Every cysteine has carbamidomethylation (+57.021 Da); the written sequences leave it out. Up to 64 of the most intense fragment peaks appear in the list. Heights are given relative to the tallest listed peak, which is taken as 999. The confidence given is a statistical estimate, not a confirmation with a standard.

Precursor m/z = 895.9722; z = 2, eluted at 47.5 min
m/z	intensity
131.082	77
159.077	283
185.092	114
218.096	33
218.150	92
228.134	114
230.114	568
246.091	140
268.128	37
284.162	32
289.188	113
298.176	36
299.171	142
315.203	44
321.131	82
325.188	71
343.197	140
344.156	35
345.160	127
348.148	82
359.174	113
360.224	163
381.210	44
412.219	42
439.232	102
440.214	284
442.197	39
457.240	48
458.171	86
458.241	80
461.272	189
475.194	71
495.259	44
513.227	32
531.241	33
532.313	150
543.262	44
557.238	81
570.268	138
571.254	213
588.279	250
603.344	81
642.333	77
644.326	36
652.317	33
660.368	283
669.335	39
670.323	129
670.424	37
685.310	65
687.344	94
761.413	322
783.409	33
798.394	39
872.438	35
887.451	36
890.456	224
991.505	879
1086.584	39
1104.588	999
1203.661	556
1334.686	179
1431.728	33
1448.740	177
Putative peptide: SAALNMVITETGAATAAAK
Confidence: very strong, 99%
Could also be: none in contention
Elemental formula: C75H131N21O27S
Precursor mass error: +3.0 ppm
Matched intensity: 87%
Cleavages seen: 16 of 18
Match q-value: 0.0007
Precursor neutral mass: 1789.930 Da
Assignments:
131.082	77	a2
159.077	283	b2
185.092	114	?
218.096	33	NM-CO internal
218.150	92	y2
228.134	114	LN internal
230.114	568	b3
246.091	140	NM internal
268.128	37	?
284.162	32	?
289.188	113	y3
298.176	36	?
299.171	142	ALN internal
315.203	44	a4
321.131	82	?
325.188	71	b4-H2O
343.197	140	b4
344.156	35	?
345.160	127	NMV internal
348.148	82	?
359.174	113	LNM internal
360.224	163	y4
381.210	44	y9^2+
412.219	42	?
439.232	102	b5-H2O
440.214	284	b5-NH3
442.197	39	?
457.240	48	b5
458.171	86	?
458.241	80	LNMV internal
461.272	189	y5
475.194	71	?
495.259	44	?
513.227	32	?
531.241	33	?
532.313	150	y6
543.262	44	?
557.238	81	?
570.268	138	b6-H2O
571.254	213	b6-NH3
588.279	250	b6
603.344	81	y7
642.333	77	?
644.326	36	?
652.317	33	?
660.368	283	y8
669.335	39	b7-H2O
670.323	129	b7-NH3
670.424	37	?
685.310	65	?
687.344	94	b7
761.413	322	y9
783.409	33	b8-NH3
798.394	39	?
872.438	35	y10-H2O
887.451	36	precursor-NH3^2+
890.456	224	y10
991.505	879	y11
1086.584	39	y12-H2O
1104.588	999	y12
1203.661	556	y13
1334.686	179	y14
1431.728	33	?
1448.740	177	y15

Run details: Cleaved with trypsin. Note that the instrument was Q Exactive.